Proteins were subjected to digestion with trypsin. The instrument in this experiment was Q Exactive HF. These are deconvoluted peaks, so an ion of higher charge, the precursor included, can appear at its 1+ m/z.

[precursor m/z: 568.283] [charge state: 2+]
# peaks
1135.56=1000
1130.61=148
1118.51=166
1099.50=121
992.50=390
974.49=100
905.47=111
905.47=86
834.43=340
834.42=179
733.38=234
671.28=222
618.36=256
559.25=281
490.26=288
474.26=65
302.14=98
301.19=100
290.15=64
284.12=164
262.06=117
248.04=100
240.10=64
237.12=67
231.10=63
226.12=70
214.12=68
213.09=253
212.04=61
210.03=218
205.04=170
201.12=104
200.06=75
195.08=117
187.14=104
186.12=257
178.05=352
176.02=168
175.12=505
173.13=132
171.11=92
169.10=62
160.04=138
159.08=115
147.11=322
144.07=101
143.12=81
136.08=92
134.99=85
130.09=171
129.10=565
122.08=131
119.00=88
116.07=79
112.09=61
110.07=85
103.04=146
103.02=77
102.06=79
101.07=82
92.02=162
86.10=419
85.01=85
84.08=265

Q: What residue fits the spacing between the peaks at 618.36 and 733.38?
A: The residue matching the gap of 115.02 is aspartate (D), residue mass 115.03.

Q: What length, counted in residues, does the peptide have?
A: A total of 10 residues.

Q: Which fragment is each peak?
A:
mz,ion
175.12,y(1) +R
290.15,y(2) +D
490.26,y(4) +SI
618.36,y(5) +K
733.38,y(6) +D
834.43,y(7) +T
905.47,y(8) +A
992.50,y(9) +S
144.07,b(1) +(ac)-T
231.10,b(2) +S
302.14,b(3) +A
974.49,y(9)-H2O
213.09,b(2)-H2O
284.12,b(3)-H2O
116.07,a(1)
1135.56,prec
84.08,K-NH3 immonium
86.10,L/I immonium
112.09,R-NH3 immonium

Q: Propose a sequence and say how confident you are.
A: (ac)-TSATDKSIDR (high, 99%)